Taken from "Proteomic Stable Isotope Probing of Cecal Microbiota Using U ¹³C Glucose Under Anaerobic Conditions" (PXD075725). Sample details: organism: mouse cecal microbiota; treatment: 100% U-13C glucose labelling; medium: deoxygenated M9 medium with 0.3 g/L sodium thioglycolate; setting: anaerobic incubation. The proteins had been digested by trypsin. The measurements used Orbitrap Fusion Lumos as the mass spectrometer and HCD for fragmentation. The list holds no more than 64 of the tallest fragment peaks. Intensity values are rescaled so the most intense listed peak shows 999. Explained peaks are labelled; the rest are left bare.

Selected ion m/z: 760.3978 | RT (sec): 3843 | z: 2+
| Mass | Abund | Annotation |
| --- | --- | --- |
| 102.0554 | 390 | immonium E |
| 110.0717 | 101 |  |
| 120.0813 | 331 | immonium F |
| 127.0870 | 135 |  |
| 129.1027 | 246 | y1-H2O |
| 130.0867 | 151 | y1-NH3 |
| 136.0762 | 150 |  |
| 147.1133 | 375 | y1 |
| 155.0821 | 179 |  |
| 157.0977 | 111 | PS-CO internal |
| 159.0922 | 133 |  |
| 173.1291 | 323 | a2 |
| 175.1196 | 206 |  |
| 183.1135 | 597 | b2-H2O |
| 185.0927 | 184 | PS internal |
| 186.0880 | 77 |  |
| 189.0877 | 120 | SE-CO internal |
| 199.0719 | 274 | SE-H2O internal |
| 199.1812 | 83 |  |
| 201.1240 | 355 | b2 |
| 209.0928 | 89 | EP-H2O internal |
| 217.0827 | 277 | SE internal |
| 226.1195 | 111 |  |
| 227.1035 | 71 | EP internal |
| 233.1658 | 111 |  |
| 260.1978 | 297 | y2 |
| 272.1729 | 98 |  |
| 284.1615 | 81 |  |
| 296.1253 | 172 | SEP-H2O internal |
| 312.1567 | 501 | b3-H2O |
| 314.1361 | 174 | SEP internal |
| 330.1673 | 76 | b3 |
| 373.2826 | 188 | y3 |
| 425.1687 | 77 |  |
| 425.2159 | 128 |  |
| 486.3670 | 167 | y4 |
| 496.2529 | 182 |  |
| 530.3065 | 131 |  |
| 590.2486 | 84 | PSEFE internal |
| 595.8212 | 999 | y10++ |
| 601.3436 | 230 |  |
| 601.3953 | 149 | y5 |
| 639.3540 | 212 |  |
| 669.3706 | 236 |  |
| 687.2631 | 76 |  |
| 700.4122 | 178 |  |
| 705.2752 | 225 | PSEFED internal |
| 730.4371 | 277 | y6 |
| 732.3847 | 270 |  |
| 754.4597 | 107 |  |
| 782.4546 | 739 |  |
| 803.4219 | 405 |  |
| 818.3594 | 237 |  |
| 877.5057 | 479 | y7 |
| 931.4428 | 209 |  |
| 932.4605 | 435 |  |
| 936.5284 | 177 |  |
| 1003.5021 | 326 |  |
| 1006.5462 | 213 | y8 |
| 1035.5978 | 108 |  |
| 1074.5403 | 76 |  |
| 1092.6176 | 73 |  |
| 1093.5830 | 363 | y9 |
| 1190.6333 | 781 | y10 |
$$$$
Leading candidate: LSEPSEFEDIIIK
Probability: 0.99
Chemical formula: C69H110N14O24; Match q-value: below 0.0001; Neutral mass: 1518.781 Da
Probably co-isolated: NADRVILPGVGNAAEAMANLQR [z=3] - y1 at 175.12, b2 at 186.09, y4 at 530.31, y5 at 601.34, b6 at 669.37, y6 at 732.38, b7 at 782.45, y7 at 803.42, y8 at 932.46, b9 at 936.53, y9 at 1003.50, b10 at 1035.60, y10 at 1074.54, b11 at 1092.62